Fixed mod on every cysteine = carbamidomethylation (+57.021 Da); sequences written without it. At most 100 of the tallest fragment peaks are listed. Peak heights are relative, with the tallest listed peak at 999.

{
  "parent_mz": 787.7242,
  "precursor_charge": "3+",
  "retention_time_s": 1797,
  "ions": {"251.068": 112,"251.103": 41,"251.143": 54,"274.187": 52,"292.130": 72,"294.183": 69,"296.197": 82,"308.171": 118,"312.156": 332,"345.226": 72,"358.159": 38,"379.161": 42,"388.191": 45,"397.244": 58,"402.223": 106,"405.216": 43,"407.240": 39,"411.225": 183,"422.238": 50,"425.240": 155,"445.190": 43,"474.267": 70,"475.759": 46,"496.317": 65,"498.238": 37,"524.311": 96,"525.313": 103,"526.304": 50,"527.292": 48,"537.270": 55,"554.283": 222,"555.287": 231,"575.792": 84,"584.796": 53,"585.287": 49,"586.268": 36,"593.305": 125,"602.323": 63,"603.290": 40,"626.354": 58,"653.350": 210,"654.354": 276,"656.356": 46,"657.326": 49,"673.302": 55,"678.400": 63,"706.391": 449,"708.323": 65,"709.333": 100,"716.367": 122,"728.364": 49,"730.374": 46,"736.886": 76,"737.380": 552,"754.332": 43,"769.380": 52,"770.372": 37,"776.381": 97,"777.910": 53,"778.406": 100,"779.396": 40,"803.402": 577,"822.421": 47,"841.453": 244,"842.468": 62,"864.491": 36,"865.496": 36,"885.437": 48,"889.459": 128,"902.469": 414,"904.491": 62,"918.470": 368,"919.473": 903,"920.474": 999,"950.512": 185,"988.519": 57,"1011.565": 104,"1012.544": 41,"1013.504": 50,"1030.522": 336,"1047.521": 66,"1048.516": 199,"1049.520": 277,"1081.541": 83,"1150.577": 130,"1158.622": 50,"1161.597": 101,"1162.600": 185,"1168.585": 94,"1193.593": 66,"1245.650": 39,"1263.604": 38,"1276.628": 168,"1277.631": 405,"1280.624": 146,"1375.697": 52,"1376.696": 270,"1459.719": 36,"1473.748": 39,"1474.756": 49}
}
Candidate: AHVVADLPFMSYQVSNQEAVR
Confidence in the match: near certain
Elemental formula: C104H161N29O32S
Monoisotopic mass: 2360.1583 Da
Explained intensity: 28%
Backbone bonds with an ion: 16 of 20
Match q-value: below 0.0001
Observed mass: 2360.151 Da
Stretches of unproven order: A1-V3, A5-D6, V20-R21
What each peak is:
m/z 803.402: y7
m/z 706.391: b7
m/z 902.469: y8
m/z 1030.522: y9
m/z 950.512: b9
m/z 1280.624: y11
m/z 1150.577: b11-18
m/z 593.305: b6
m/z 716.367: y6
m/z 308.171: b3
m/z 402.223: b8^2+
m/z 1168.585: b11
m/z 575.792: b11-18^2+
m/z 1081.541: b10
m/z 345.226: y3
m/z 474.267: y4
m/z 1193.593: y10
m/z 602.323: y5
m/z 584.796: b11^2+
m/z 274.187: y2
m/z 1013.504: y9-17
m/z 657.326: b12-18^2+
m/z 885.437: y8-17
m/z 475.759: b9^2+
m/z 379.161: internal SYQ
m/z 407.240: b4
m/z 1263.604: y11-17
m/z 1459.719: b13

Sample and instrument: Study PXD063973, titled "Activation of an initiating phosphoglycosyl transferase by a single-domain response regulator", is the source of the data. The analysed material came from Myxococcus xanthus DK 1622. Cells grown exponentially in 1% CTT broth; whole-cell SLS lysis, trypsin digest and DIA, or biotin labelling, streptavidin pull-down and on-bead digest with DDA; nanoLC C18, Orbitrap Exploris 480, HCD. Recorded for this sample: strain: DK1622 background; material: cells. Protease for the digest: trypsin. These are HCD spectra acquired on Orbitrap Exploris 480.